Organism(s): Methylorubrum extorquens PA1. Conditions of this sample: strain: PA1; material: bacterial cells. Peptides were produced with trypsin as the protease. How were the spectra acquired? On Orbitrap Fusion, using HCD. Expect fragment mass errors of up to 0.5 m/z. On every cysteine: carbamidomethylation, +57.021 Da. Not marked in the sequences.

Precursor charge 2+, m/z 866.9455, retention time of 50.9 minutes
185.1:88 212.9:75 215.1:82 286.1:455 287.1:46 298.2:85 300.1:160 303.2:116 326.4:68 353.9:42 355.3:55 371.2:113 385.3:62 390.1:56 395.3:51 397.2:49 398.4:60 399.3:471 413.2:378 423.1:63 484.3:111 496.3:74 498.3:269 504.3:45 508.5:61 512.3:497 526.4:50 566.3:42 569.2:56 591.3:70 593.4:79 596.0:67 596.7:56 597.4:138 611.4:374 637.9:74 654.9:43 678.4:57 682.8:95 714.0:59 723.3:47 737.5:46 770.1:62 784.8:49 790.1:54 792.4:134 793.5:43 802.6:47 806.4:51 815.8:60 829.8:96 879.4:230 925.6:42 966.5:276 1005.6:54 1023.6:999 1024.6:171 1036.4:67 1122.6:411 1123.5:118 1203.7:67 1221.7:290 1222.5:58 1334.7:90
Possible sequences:
1. VDALIVVGSSNSSNSQR | very strong
Formula: C70H121N23O28 | Calculated monoisotopic mass: 1731.8751 Da | Matched intensity: 63% | Measured neutral mass: 1731.876 Da | Order not shown by the fragments: V1-D2, Q16-R17
What each peak is:
b2: 215.1
b3: 286.1
y2: 303.2
a4: 371.2
y3: 390.1
b4: 399.3
y4: 504.3
b5 or y10²⁺: 512.3
y5: 591.3
b6-H2O: 593.4
b6: 611.4
y6: 678.4
y7: 792.4
y7 M+1: 793.5
y8: 879.4
y9: 966.5
y10-H2O: 1005.6
y10: 1023.6
y10 M+1: 1024.6
y11: 1122.6
y11 M+1: 1123.5
y12-H2O: 1203.7
y12: 1221.7
y12 M+1: 1222.5
y13: 1334.7